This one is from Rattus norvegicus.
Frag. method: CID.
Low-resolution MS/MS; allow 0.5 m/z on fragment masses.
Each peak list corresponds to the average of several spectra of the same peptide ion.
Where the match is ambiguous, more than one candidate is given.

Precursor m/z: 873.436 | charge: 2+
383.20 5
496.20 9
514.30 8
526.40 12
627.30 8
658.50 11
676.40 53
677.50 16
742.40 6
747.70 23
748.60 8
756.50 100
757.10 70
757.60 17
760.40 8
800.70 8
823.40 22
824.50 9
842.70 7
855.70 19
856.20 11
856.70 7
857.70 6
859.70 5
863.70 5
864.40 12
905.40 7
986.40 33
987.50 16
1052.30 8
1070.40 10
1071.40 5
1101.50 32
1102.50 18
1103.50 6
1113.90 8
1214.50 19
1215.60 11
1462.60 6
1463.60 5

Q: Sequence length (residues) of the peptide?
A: Peptide length = 15 residues.

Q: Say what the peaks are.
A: 514.30: b5-H2O, 627.30: b6-H2O, 676.40: y6, 677.50: y6 13C, 742.40: b7-H2O, 756.50: y13²⁺, 760.40: b7, 823.40: y7, 824.50: y7 13C, 864.40: precursor-H2O²⁺, 905.40: b8-H2O, 986.40: y8, 987.50: y8 13C, 1052.30: b9-H2O, 1070.40: b9, 1071.40: b9 13C, 1101.50: y9, 1102.50: y9 13C, 1214.50: y10, 1215.60: y10 13C, 1462.60: b13, 1463.60: b13 13C

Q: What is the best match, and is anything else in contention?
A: {"SFPSLIDYFPGTHHK": "very strong"}

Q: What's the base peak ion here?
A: m/z 756.50 is y13²⁺: the last 13 residues (PSLIDYFPGTHHK), charge 2+.

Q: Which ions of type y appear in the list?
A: y6, y7, y8, y9, y10 and y13.

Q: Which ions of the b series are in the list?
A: b7, b9 and b13.

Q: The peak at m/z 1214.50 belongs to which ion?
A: Ion: y10. m/z: 1214.50. Corresponds to the last 10 residues (IDYFPGTHHK), charge 1+.